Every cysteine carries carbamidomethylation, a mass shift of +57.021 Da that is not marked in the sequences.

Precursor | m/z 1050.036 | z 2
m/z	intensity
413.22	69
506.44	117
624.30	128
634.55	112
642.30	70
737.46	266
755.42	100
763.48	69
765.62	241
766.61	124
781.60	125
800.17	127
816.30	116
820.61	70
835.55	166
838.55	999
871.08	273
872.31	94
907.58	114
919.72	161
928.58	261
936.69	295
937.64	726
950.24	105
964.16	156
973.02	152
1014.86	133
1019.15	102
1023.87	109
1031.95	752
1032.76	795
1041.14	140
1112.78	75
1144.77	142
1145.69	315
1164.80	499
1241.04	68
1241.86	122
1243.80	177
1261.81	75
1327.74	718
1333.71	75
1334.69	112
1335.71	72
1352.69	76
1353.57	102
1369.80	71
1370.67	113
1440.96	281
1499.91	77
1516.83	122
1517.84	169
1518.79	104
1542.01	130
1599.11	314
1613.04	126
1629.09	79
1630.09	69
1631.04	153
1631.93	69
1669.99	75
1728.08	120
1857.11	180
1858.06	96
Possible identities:
1. QDDAAGTLYNIVGFQTHLK[Label:13C(6)15N(2)] - almost certain, 99%
Monoisotopic mass: 2098.0575 Da
Bonds covered: 13 of 18
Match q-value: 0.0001
Protein match: Methylenetetrahydrofolate--tRNA-(uracil-5-)-methyltransferase TrmFO (trmFO, A6QGF1)
Order taken from the database: Q1-D2, N10-I11, T16-K19
Labelled peaks: [(413.22, "b4-NH3"), (506.44, "y4"), (634.55, "y5"), (642.30, "b7-NH3"), (755.42, "b8-NH3"), (763.48, "y6-H2O"), (781.60, "y6"), (800.17, "y14(2+)"), (820.61, "y7-H2O"), (835.55, "y15(2+)"), (838.55, "y7"), (871.08, "y16(2+)"), (919.72, "y8-H2O or y17-H2O(2+)"), (928.58, "y17(2+)"), (937.64, "y8"), (1032.76, "y9-H2O"), (1041.14, "precursor-H2O(2+)"), (1145.69, "b11-NH3"), (1164.80, "y10"), (1243.80, "b12-H2O"), (1261.81, "b12"), (1327.74, "y11"), (1440.96, "y12"), (1542.01, "y13"), (1599.11, "y14"), (1669.99, "y15")]

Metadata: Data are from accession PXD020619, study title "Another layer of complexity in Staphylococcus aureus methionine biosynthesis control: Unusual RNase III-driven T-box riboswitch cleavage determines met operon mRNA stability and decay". The sample analysed here came from Staphylococcus aureus subsp. aureus str. Newman. Experimental condition: strain: Newman; material: cells; medium: chemically defined medium without methionine; treatment: methionine addition after methionine deprivation; dose: 10 mM methionine. Cleavage enzyme: trypsin. Fragment tolerance: 0.5 m/z.